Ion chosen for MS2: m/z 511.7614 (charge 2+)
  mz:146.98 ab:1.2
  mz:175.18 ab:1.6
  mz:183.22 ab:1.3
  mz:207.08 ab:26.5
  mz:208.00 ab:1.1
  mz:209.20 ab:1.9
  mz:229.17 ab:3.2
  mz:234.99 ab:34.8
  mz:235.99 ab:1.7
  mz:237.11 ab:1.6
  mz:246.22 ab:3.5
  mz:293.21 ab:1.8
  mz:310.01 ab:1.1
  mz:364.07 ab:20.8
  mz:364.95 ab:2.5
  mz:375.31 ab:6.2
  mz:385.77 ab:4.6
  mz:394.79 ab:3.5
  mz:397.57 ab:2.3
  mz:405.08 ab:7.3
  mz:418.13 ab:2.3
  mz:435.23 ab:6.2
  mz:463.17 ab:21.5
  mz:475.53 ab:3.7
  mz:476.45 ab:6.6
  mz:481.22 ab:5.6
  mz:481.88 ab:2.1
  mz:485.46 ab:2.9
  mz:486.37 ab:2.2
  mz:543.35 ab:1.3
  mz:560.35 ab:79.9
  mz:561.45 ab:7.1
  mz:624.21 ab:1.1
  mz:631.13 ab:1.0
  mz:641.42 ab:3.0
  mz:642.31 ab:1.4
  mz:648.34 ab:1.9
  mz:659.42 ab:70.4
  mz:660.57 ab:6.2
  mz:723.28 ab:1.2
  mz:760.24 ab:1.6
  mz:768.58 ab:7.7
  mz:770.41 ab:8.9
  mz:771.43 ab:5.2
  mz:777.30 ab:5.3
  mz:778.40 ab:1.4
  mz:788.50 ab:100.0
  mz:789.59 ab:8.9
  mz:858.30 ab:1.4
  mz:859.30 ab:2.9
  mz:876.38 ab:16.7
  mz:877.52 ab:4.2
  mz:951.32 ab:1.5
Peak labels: 246.22 y2; 375.31 y3; 560.35 y5; 659.42 y6; 788.50 y7; 394.79 y7²⁺; 476.45 y8²⁺; 234.99 b2; 364.07 b3; 463.17 b4; 777.30 b7; 876.38 b8; 229.17 y2-NH3; 641.42 y6-H2O; 770.41 y7-H2O; 859.30 b8-NH3; 207.08 a2; 435.23 a4; 364.95 b3 isotope; 561.45 y5 isotope; 660.57 y6 isotope; 778.40 b7 isotope; 789.59 y7 isotope; 877.52 b8 isotope
First choice: AYEVGQEVK
Estimated confidence: 99%
PTMs: none
Formula: C45H71N11O16
Error: +0.2 ppm
Intensity explained: 86%
Backbone bonds with an ion: 7 of 8
Species: Bacillus subtilis
Precursor neutral mass: 1021.508 Da
Residues the ladder does not order: G5-Q6

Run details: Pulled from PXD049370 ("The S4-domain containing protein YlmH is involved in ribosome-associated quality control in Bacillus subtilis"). Source organism: Bacillus subtilis subsp. subtilis str. 168. Sample conditions: strain: 168; material: cells; medium: LB; extract: anti-FLAG affinity pull-down, in-gel tryptic digest. Proteins were cut into peptides with trypsin. The mass spectrometer used for acquisition was Q Exactive Plus. Low-resolution MS/MS; allow 0.5 m/z on fragment masses.